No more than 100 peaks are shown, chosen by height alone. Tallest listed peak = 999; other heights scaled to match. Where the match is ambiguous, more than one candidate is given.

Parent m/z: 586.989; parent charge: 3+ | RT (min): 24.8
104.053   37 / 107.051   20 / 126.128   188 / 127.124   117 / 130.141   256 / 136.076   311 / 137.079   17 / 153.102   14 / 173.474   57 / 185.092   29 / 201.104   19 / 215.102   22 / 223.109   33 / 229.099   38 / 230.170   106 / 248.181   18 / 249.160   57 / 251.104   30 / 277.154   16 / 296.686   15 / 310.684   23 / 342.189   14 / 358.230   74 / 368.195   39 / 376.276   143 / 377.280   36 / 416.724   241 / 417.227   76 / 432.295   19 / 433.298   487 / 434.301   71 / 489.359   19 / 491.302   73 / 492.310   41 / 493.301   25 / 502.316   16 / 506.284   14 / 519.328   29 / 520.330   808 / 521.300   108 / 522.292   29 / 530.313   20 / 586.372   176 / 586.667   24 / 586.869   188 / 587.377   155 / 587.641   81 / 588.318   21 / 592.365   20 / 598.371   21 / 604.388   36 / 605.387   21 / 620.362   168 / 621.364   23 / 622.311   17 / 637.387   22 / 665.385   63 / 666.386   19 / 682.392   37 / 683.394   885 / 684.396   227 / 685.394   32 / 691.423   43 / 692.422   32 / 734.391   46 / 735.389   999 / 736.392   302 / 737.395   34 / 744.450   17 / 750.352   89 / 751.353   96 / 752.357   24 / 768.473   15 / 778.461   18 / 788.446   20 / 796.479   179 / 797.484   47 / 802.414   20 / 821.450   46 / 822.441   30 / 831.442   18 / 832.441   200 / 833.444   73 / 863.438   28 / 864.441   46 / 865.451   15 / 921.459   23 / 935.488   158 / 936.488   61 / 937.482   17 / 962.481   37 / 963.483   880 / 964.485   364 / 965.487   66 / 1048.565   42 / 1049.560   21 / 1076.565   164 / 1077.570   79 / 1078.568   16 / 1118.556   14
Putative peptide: (tmt)-QYVDPMIYSGK(tmt)
Confidence: almost certain
Mods: a TMT 6/10/11-plex tag on the N-terminus and a TMT 6/10/11-plex tag on K11 | Calculated monoisotopic mass: 1757.9428 Da | Explained intensity: 77% | Bond coverage: 9 of 10 | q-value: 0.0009 | Protein: Pherophorin domain-containing protein (CHLRE_02g095150v5, A0A2K3E1Y4) | Species: Chlamydomonas reinhardtii | Precursor neutral mass: 1757.945 Da | Order taken from the database: Y2-V3
Marked peaks:
735.389 → b4
683.394 → y4
963.483 → b6
520.330 → y3
433.298 → y2
964.485 → b6 13C
136.076 → Imm-Y
736.392 → b4 13C
130.141 → reporter
684.396 → y4 13C
832.441 → b5
126.128 → reporter
796.479 → y5
620.362 → b3
1076.565 → b7
935.488 → a6
376.276 → y1
127.124 → reporter
230.170 → cleaved tag
1077.570 → b7 13C
358.230 → b1
833.444 → b5 13C
434.301 → y2 13C
965.487 → b6 13C2
665.385 → y4-H2O
936.488 → a6 13C
249.160 → internal-IY-CO
797.484 → y5 13C
1048.565 → a7
229.099 → internal-PM
104.053 → Imm-M
377.280 → y1 13C
737.395 → b4 13C2
223.109 → internal-YS-CO
685.394 → y4 13C2
251.104 → internal-YS
493.301 → a2
621.364 → b3 13C
215.102 → internal-VD
1049.560 → a7 13C
592.365 → a3
666.386 → y4-H2O 13C
201.104 → internal-PM-CO
778.461 → y5-H2O
137.079 → Imm-Y 13C
277.154 → internal-IY
1078.568 → b7 13C2
502.316 → y3-H2O

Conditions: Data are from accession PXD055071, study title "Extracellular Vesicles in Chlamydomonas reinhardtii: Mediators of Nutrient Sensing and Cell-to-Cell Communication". Derived from Chlamydomonas reinhardtii. Recorded for this sample: material: extracellular vesicles from culture medium. Cleaved with trypsin. Mass spectrometer Orbitrap Fusion, fragmentation HCD.